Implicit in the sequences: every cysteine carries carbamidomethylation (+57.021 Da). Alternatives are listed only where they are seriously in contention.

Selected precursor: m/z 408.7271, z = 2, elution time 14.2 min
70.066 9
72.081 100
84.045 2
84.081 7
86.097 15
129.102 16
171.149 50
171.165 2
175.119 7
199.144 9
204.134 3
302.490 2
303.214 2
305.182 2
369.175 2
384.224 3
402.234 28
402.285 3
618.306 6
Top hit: VVTDPTGK, confident, 99%
Mods: none
Chemical formula: C35H61N9O13
Explained intensity: 87%
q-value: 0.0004
Protein match: chitinase (A0A646QIB8)
Residues the ladder does not order: T3-D4, G7-K8
Peak labels:
- 204.134: y2
- 305.182: y3
- 402.234: y4
- 618.306: y6
- 199.144: b2
- 129.102: y1-H2O
- 384.224: y4-H2O
- 171.149: a2
- 70.066: immonium P
- 72.081: immonium V
- 84.081: immonium K-NH3

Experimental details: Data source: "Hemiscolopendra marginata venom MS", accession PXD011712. The origin of the sample is Hemiscolopendra marginata. Conditions of this sample: material: whole venom; treatment: spiked with E. coli protein standards. The digest was prepared with trypsin. The instrument used was Q Exactive.